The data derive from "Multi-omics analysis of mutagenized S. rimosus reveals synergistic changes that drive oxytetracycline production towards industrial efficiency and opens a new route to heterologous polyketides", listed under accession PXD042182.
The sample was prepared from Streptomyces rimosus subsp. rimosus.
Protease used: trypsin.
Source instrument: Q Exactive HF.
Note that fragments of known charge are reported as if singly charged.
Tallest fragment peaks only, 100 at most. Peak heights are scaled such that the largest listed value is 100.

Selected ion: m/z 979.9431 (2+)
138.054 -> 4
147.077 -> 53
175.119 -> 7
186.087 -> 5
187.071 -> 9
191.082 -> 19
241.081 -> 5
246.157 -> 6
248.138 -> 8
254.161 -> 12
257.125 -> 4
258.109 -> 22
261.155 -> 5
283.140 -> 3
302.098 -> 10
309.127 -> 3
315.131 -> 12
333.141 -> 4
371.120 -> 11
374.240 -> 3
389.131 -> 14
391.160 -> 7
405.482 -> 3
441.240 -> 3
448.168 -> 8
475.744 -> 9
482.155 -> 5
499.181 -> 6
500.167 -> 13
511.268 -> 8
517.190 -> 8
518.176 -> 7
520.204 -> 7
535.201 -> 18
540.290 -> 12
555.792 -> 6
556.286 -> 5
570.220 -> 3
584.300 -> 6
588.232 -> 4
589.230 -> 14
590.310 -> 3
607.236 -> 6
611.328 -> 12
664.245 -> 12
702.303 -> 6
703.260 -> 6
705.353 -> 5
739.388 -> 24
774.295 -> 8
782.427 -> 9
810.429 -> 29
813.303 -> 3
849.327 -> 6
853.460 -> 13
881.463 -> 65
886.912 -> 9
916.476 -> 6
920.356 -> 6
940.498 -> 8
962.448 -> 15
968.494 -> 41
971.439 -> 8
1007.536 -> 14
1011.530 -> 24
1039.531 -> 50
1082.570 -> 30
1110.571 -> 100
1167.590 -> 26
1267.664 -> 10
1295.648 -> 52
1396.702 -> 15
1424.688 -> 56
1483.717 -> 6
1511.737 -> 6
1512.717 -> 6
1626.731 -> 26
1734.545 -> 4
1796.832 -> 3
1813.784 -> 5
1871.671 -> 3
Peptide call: RPGSAAAQAASAAGQESDGEQ (confident)
Molecular formula: C76H123N27O34 | Calculated mass: 1957.8726 Da | Share of listed intensity explained: 76% | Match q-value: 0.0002 | Protein match: Bifunctional protein GlmU (glmU, A0ABY3ZA39) | Residues: 465-485 | Precursor neutral mass: 1957.872 Da | Order not shown by the fragments: R1-P2, G3-A6, G19-E20
Matched peaks:
| m/z | ion |
|---|---|
| 147.077 | y_1 |
| 333.141 | y_3 |
| 448.168 | y_4 |
| 535.201 | y_5 |
| 664.245 | y_6 |
| 849.327 | y_8 |
| 920.356 | y_9 |
| 254.161 | b_2 |
| 540.290 | b_6 |
| 611.328 | b_7 |
| 739.388 | b_8 |
| 810.429 | b_9 |
| 881.463 | b_10 |
| 441.240 | b_10^2 |
| 968.494 | b_11 |
| 1039.531 | b_12 |
| 1110.571 | b_13 |
| 555.792 | b_13^2 |
| 1167.590 | b_14 |
| 584.300 | b_14^2 |
| 1295.648 | b_15 |
| 1424.688 | b_16 |
| 1511.737 | b_17 |
| 1626.731 | b_18 |
| 258.109 | y_2-H2O |
| 315.131 | y_3-H2O |
| 517.190 | y_5-H2O |
| 518.176 | y_5-NH3 |
| 774.295 | y_7-H2O |
| 475.744 | b_11-H2O^2 |
| 511.268 | b_12-H2O^2 |
| 782.427 | a_9 |
| 940.498 | a_11 |
| 1011.530 | a_12 |
| 1082.570 | a_13 |
| 1396.702 | a_16 |
| 971.439 | prec-NH3^2 |
| 186.087 | internal GQ |
| 187.071 | internal GE |
| 257.125 | internal AGQ |
| 302.098 | internal DGE |
| 389.131 | internal ESDG |